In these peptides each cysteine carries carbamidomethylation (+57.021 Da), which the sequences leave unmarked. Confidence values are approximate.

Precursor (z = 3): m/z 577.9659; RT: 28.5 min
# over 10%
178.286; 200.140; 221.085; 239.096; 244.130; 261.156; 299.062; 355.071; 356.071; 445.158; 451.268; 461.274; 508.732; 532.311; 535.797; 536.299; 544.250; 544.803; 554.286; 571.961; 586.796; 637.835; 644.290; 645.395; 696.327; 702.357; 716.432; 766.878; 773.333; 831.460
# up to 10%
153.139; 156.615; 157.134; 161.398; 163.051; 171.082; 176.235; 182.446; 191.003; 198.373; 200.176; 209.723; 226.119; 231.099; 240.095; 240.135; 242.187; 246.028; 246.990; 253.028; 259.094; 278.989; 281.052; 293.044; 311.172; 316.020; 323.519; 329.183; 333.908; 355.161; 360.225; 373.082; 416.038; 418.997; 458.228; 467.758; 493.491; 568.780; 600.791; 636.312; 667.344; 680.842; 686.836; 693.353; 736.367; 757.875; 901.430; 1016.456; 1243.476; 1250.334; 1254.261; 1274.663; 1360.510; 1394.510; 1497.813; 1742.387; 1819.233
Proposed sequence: no reliable match

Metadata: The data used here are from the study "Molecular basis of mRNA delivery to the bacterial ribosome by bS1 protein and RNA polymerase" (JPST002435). The sample derives from Escherichia coli. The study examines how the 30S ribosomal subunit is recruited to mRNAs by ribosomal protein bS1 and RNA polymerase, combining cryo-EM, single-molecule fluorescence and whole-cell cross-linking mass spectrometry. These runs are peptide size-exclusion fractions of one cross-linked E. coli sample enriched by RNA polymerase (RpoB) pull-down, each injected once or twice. Sample conditions: fraction: peptide SEC fraction 10. The proteins underwent trypsin digestion. Instrument = Orbitrap Fusion Lumos; fragmentation = HCD.